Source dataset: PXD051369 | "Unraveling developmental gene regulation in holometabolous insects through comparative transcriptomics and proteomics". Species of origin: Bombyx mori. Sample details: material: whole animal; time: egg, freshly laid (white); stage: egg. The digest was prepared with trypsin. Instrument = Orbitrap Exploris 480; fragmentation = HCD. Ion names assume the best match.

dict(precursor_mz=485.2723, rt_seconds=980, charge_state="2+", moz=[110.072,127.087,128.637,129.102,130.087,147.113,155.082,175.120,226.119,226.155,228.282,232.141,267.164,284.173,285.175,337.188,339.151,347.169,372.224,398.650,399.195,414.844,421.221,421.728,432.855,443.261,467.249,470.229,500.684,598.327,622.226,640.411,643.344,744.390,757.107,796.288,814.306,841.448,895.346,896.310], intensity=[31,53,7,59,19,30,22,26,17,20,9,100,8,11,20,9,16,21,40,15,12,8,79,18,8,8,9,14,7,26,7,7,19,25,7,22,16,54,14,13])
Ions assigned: 129.10 -> y1-H2O, 130.09 -> y1-NH3, 147.11 -> y1, 226.16 -> b2, 372.22 -> y3, 421.22 -> y8 2+, 443.26 -> y4, 470.23 -> internal-PTAEA, 598.33 -> b6, 643.34 -> y6, 744.39 -> y7, 841.45 -> y8
Best hit: KPTAEAPQK (confidence 0.99)
Mods: none
Molecular formula: C42H72N12O14
Calculated mass: 968.5291 Da
Error: +1.0 ppm
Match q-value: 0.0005
Source protein: Strictosidine synthase conserved region domain-containing protein (A0A8R2APC6)
Organism: Bombyx mori
Residues the ladder does not order: A4-E5, P7-Q8